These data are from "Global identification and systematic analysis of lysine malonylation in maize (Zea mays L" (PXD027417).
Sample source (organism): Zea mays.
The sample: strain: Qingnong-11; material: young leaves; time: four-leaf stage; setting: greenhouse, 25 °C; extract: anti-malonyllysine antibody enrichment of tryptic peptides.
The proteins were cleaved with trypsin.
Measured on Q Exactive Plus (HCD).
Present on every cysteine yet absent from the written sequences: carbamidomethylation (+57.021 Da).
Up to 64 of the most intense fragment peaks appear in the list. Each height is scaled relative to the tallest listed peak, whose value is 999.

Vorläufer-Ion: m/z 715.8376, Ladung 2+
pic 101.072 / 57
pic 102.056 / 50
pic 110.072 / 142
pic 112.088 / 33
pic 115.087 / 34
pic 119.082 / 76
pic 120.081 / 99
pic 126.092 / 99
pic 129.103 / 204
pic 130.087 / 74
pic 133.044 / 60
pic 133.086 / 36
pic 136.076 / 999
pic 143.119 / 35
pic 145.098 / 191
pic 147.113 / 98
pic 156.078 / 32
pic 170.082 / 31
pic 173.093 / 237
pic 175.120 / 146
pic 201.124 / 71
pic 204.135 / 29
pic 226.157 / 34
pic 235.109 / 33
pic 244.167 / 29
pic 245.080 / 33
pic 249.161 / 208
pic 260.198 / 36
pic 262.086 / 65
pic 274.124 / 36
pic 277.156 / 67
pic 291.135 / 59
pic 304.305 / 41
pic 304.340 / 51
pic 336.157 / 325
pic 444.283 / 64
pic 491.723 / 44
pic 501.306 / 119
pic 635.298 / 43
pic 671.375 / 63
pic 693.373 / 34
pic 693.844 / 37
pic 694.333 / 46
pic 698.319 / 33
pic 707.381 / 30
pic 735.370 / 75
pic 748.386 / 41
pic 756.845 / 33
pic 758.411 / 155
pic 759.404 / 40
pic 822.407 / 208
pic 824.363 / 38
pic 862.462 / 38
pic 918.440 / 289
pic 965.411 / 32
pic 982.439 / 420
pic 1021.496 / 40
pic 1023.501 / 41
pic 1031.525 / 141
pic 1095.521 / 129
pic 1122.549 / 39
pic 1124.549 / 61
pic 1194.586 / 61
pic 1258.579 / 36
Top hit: TAYLCSSM(ox)GPSIK (0.99)
Chemical formula: C60H99N15O21S2 | Cleavages seen: 9 of 12 | Measured neutral mass: 1429.661 Da | Stretches of unproven order: T1-A2, S7-M8, P10-S11
Peak labels: 147.11 (y1 +K) | 260.20 (y2 +I) | 444.28 (y4 +PS) | 501.31 (y5 +G) | 735.37 (y7 +SM(ox)) | 822.41 (y8 +S) | 982.44 (y9 +C) | 491.72 (y9 2+) | 1095.52 (y10 +L) | 1258.58 (y11 +Y) | 173.09 (b2 +TA) | 336.16 (b3 +Y) | 129.10 (y1-H2O) | 130.09 (y1-NH3) | 671.38 (y7-CH4SO) | 758.41 (y8-CH4SO) | 918.44 (y9-CH4SO) | 965.41 (y9-NH3) | 1031.53 (y10-CH4SO) | 1194.59 (y11-CH4SO) | 145.10 (a2) | 201.12 (internal-SI) | 235.11 (internal-AY) | 249.16 (internal-YL-CO) | 274.12 (internal-LC) | 277.16 (internal-YL) | 133.04 (Imm-C(cam)) | 136.08 (Imm-Y) | 759.40 (y8-CH4SO iso1)